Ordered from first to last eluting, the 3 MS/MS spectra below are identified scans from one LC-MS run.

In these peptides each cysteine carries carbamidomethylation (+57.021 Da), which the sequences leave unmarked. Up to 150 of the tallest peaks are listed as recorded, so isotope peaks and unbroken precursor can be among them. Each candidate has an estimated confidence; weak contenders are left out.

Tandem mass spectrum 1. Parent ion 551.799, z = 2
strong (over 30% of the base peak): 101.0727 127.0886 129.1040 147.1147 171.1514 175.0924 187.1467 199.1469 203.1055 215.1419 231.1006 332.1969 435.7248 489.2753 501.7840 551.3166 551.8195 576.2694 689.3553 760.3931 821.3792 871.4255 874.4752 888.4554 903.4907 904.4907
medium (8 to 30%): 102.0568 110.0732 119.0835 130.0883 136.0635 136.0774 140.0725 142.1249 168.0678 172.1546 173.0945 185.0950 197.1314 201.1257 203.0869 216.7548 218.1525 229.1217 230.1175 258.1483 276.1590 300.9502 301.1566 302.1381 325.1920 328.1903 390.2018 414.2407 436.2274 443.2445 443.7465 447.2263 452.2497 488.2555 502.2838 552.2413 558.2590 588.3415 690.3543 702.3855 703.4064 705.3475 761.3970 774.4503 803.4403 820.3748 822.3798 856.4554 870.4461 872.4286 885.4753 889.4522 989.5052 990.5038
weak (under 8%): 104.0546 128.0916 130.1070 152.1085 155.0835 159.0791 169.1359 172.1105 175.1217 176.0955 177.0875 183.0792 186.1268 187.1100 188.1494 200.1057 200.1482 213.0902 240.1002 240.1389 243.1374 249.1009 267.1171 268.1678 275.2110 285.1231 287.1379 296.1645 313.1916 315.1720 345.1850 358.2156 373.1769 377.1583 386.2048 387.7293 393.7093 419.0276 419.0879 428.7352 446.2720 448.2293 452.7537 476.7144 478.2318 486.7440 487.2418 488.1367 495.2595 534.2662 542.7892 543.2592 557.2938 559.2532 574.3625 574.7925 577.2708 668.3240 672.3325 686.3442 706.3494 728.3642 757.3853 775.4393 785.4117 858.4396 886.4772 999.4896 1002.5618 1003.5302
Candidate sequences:
- ITQAIEN[+0.9840]GQK - 0.99
Theoretical neutral mass: 1101.5666 Da
Bonds covered: 8 of 9
Species: Carnobacterium divergens
Neutral mass: 1101.583 Da
Residues the ladder does not order: G8-Q9
Peak assignments: 760.3931 (y7); 129.1040 (y1-H2O); 187.1467 (a2); 435.7248 (y8-H2O^2); 147.1147 (y1); 576.2694 (y5); 689.3553 (y6); 888.4554 (y8); 332.1969 (y3); 101.0727 (immonium Q); 215.1419 (b2); 871.4255 (y8-NH3); 989.5052 (y9); 447.2263 (y4); 130.0883 (y1-NH3); 761.3970 (y7 isotope); 325.1920 (b3-H2O); 436.2274 (y8-H2O^2 isotope); 197.1314 (b2-H2O); 414.2407 (b4); 301.1566 (internal TQA); 258.1483 (y2-NH3); 558.2590 (y5-H2O); 889.4522 (y8 isotope); 990.5038 (y9 isotope); 872.4286 (y8-NH3 isotope); 690.3543 (y6 isotope); 102.0568 (immonium E); 870.4461 (y8-H2O); 577.2708 (y5 isotope); 315.1720 (y3-NH3); 495.2595 (y9^2); 345.1850 (y6^2); 486.7440 (y9-NH3^2); 542.7892 (parent-H2O^2); 313.1916 (internal QAI); 188.1494 (a2 isotope); 487.2418 (y9-NH3^2 isotope); 672.3325 (y6-NH3); 130.1070 (y1-H2O isotope); 448.2293 (y4 isotope)

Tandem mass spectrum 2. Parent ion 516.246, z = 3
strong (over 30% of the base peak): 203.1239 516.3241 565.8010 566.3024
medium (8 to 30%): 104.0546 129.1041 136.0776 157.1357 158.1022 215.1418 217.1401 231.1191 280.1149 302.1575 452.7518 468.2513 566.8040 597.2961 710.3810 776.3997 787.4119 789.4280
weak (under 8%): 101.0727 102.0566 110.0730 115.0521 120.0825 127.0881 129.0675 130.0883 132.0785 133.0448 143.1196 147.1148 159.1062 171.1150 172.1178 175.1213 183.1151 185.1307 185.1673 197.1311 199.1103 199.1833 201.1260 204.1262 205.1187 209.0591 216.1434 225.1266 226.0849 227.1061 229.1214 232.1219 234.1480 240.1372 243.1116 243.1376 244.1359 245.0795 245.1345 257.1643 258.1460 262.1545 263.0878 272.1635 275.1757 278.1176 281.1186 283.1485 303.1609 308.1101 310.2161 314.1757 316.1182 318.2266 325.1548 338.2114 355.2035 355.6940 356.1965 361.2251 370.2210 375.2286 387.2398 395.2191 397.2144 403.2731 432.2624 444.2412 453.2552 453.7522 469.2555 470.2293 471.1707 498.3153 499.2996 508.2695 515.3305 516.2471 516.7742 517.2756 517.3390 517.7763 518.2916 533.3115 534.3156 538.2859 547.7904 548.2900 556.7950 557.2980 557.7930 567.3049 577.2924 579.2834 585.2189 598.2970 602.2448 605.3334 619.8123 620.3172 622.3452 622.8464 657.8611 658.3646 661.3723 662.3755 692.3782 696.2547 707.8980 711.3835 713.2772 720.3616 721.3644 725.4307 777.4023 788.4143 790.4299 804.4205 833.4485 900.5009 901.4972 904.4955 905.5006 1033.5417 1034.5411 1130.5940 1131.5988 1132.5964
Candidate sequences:
- CFYNQLDSDKQK via the M+1 peak - 0.90
Theoretical neutral mass: 1544.6929 Da
Bonds covered: 9 of 11
Species: Carnobacterium divergens
Neutral mass: 1545.716 Da (M+1 peak)
Residues the ladder does not order: C1-F2, S8-D9
Peak assignments: 129.1041 (y1-H2O); 280.1149 (a2); 136.0776 (immonium Y); 720.3616 (y6); 147.1148 (y1); 308.1101 (b2); 120.0825 (immonium F); 605.3334 (y5); 130.0883 (y1-NH3); 133.0448 (a1); 833.4485 (y7); 101.0727 (immonium Q); 721.3644 (y6 isotope); 257.1643 (y2-H2O); 471.1707 (b3); 258.1460 (y2-NH3); 619.8123 (y10^2); 585.2189 (b4); 403.2731 (y3); 713.2772 (b5); 538.2859 (y9^2); 620.3172 (y10^2 isotope); 275.1757 (y2); 281.1186 (a2 isotope); 696.2547 (b5-NH3)

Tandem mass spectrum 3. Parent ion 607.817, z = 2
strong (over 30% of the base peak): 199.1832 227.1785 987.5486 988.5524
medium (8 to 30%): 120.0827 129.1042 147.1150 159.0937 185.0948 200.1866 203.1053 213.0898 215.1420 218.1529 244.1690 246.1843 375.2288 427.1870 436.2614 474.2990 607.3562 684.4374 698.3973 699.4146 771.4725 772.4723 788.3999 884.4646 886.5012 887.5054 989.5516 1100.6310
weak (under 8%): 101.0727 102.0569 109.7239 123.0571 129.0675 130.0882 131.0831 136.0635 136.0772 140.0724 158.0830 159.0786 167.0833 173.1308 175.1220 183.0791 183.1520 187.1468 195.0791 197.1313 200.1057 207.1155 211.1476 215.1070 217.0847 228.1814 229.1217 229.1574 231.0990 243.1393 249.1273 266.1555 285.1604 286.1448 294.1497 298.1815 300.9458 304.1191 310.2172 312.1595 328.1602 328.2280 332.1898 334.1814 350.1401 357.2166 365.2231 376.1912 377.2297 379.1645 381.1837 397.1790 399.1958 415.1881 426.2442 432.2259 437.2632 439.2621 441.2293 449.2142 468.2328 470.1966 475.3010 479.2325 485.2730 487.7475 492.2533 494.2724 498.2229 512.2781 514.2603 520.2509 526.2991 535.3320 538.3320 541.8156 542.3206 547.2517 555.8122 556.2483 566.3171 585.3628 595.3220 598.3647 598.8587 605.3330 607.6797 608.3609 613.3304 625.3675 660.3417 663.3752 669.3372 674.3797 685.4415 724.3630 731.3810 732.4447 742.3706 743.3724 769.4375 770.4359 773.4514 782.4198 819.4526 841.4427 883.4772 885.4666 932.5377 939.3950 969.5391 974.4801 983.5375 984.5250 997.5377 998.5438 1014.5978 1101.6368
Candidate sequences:
- ETVDAYVAFAK via the M+1 peak - 0.99
Theoretical neutral mass: 1212.6027 Da
Bonds covered: 9 of 10
Species: Carnobacterium divergens
Neutral mass: 1213.619 Da (M+1 peak)
Residues the ladder does not order: E1-T2
Peak assignments: 147.1150 (y1); 884.4646 (y8); 213.0898 (b2-H2O); 129.1042 (y1-H2O); 120.0827 (immonium F); 436.2614 (y4); 218.1529 (y2); 203.1053 (a2); 427.1870 (b4-H2O); 698.3973 (y6); 535.3320 (y5); 769.4375 (y7); 365.2231 (y3); 231.0990 (b2); 130.0882 (y1-NH3); 885.4666 (y8 isotope); 102.0569 (a1); 136.0772 (immonium Y); 312.1595 (b3-H2O); 983.5375 (y9); 770.4359 (y7 isotope); 498.2229 (b5-H2O); 437.2632 (y4 isotope)

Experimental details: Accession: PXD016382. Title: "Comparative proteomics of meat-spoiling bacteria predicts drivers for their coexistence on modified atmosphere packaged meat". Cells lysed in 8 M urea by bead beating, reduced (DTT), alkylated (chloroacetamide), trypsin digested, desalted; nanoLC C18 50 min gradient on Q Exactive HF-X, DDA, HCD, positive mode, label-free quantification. Sample details: material: bacterial cells; medium: meat simulation medium; time: exponential growth phase. Proteolysis was carried out with trypsin. The fragmentation method was HCD, and the measurements were made on Q Exactive HF-X.